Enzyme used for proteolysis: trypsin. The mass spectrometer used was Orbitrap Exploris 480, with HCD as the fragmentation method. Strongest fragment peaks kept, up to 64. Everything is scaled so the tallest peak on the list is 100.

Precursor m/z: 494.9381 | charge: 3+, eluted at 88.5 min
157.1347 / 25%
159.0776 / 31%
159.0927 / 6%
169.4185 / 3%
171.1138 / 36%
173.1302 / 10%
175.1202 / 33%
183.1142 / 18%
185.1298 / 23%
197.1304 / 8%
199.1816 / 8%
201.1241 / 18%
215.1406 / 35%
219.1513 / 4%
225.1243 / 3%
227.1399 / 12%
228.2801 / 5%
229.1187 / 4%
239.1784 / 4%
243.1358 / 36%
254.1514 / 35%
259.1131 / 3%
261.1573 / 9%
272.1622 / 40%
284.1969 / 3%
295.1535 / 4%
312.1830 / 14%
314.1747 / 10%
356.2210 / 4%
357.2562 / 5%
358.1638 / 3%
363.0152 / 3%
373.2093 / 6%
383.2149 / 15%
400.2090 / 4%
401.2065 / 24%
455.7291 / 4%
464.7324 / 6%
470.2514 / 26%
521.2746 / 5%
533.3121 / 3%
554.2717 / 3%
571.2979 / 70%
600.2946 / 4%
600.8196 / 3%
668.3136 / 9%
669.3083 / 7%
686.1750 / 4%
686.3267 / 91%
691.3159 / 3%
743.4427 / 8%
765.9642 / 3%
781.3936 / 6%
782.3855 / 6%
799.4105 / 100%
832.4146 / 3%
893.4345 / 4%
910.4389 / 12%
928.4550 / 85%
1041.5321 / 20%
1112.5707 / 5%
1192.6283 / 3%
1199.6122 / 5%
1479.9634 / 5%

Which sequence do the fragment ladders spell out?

The precursor is at m/z 494.9381, its charge is 3+, and its neutral mass is 1481.792 Da.

We read the y series from the C-terminus, starting from water plus a proton (19.018):
y1 175.1202: +156.1024 = R
y2 312.1830: +137.0628 = H
y3 383.2149: +71.0319 = A
y4 470.2514: +87.0365 = S
y5 571.2979: +101.0465 = T
y6 686.3267: +115.0288 = D
y7 799.4105: +113.0838 = L/I
y8 928.4550: +129.0445 = possibly E
y9 1041.5321: +113.0771 = L/I
y10 1112.5707: +71.0386 = A
y11 1199.6122: +87.0415 = S
Step from the last y ion to MH+: 283.19 = a gap that this step does not resolve

b series, N-terminal residue first, counted from a proton (1.007):
b2 171.1138: +170.1065 = a mass that would fit A + V, or G + L/I
b3 284.1969: +113.0831 = L/I

So far the sequence reads {170.1065}LSAL{129.0445}LDTSAHR, with masses in place of the unread parts. I and L are not distinguished.

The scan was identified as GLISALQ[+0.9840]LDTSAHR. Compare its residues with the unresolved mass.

GL accounts for the 170.1065 gap (calc. 170.106).
Q[+0.9840] accounts for the 129.0445 gap (calc. 129.043).
Whole peptide: calculated 1481.784 Da, measured 1481.792.

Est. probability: 99%
Annotation:
y7 799.41
y6 686.33
y8 928.46
y5 571.30
internal ISA 272.16
internal LQ[+0.9840] 243.14
b2 171.11
internal ISA-H2O 254.15
internal LQ[+0.9840]-CO 215.14
y1 175.12
internal SA 159.08
y4 470.25
internal AL-CO 157.13
internal SALQ[+0.9840] 401.21
internal AL 185.13
y9 1041.53
internal IS 201.12
internal IS-H2O 183.11
y3 383.21
y2 312.18
y8-H2O 910.44
internal ALQ[+0.9840] 314.17
internal IS-CO 173.13
y6-H2O 668.31
y6-NH3 669.31
y7-NH3 782.39
y7-H2O 781.39
y8++ 464.73
y9++ 521.27
y10 1112.57
y11 1199.61
y7++ 400.21
internal LD 229.12
y8-H2O++ 455.73
y2-NH3 295.15
internal LQ[+0.9840]L 356.22
internal Q[+0.9840]LD 358.16
y5-NH3 554.27
b3 284.20